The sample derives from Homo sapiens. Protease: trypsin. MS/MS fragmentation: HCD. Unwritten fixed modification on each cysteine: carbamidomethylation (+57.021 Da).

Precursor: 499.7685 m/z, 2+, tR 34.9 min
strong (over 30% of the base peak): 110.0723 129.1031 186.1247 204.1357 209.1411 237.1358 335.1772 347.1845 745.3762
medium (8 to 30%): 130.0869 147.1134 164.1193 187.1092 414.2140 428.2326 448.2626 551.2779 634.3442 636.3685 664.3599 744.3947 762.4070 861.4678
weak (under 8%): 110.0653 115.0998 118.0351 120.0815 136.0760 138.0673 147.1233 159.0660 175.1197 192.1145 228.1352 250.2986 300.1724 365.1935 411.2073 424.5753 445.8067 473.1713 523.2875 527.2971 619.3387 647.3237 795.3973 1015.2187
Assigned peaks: 147.1134: y1 +K, 204.1357: y2 +G, 335.1772: y3 +M, 448.2626: y4 +L, 634.3442: y5 +W, 762.4070: y6 +Q, 861.4678: y7 +V, 237.1358: b2 +HV, 365.1935: b3 +Q, 551.2779: b4 +W, 664.3599: b5 +L, 795.3973: b6 +M, 129.1031: y1-18, 130.0869: y1-17, 186.1247: y2-18, 187.1092: y2-17, 745.3762: y6-17, 347.1845: b3-18, 647.3237: b5-17, 209.1411: a2, 636.3685: a5, 228.1352: int(VQ), 300.1724: int(WL), 414.2140: int(VQW), 428.2326: int(QWL), 527.2971: int(VQWL), 110.0723: Imm-H
Proposed peptides:
* HVQWLMGK	99%
Monoisotopic mass: 997.5168 Da
Explained intensity: 88%
Bonds covered: 7 of 7
Protein: Tubulin epsilon and delta complex protein 1 (TEDC1, Q86SX3)
Species: Homo sapiens
Residues whose order the peaks leave open: none